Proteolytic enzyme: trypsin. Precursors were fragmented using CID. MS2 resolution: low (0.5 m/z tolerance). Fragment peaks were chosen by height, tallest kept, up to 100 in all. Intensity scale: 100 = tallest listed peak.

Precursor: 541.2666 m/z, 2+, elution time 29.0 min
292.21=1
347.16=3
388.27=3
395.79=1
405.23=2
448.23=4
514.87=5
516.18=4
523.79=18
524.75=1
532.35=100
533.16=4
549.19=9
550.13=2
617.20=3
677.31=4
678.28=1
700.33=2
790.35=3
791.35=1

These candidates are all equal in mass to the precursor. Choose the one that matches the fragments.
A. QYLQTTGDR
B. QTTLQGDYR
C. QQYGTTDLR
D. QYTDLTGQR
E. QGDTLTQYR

Best fit: A
Counting the matched b and y ions gives 9 for A, 0 for B, 0 for C, 3 for D and 1 for E.

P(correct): 0.99
Peak identities: y3 at 347.16; b3-NH3 at 388.27; b3 at 405.23; y4 at 448.23; b4-NH3 at 516.18; parent-H2O++ at 532.35; y5 at 549.19; y5 M+1 at 550.13; b5-NH3 at 617.20; y6 at 677.31; y6 M+1 at 678.28; y7 at 790.35; y7 M+1 at 791.35